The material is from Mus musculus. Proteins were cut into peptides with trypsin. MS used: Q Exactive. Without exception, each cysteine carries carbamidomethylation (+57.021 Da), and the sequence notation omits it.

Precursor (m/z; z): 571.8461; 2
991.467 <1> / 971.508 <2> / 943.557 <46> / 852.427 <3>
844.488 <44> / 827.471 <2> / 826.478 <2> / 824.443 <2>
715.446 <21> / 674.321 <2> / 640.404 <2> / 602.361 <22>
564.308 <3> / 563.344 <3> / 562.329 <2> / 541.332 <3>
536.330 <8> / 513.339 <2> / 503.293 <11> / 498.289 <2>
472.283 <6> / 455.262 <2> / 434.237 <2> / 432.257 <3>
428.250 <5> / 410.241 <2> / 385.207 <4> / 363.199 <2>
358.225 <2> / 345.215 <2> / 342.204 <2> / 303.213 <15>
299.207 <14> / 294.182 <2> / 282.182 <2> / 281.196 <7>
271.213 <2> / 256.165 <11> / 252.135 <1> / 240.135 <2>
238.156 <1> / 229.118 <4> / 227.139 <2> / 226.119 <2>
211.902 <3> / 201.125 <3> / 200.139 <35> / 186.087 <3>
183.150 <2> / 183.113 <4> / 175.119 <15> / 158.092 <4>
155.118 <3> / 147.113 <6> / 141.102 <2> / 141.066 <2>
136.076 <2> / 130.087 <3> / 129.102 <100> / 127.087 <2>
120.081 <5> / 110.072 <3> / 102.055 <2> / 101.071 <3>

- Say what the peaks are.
  175.12 → y1 +R
303.21 → y2 +K
432.26 → y3 +E
503.29 → y4 +A
602.36 → y5 +V
715.45 → y6 +I
358.23 → y6^2
844.49 → y7 +E
943.56 → y8 +V
472.28 → y8^2
536.33 → y9^2 +K
200.14 → b2 +AK
299.21 → b3 +V
428.25 → b4 +E
541.33 → b5 +I
640.40 → b6 +V
158.09 → y1-NH3
826.48 → y7-H2O
183.11 → b2-NH3
281.20 → b3-H2O
282.18 → b3-NH3
410.24 → b4-H2O
271.21 → a3
513.34 → a5
201.13 → VE-CO internal
229.12 → VE internal
342.20 → VEI internal
102.06 → imm. E

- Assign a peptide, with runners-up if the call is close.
  - AKVEIVAEKR - confident, 99%

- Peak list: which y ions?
  y1, y2, y3, y4, y5, y6, y7, y8 and y9.

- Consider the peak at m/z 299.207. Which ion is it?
  The ion observed at m/z 299.207 is b3. It represents the first 3 residues (AKV), charge 1+.

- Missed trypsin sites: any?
  Number missed: 2, directly after K2 and K9.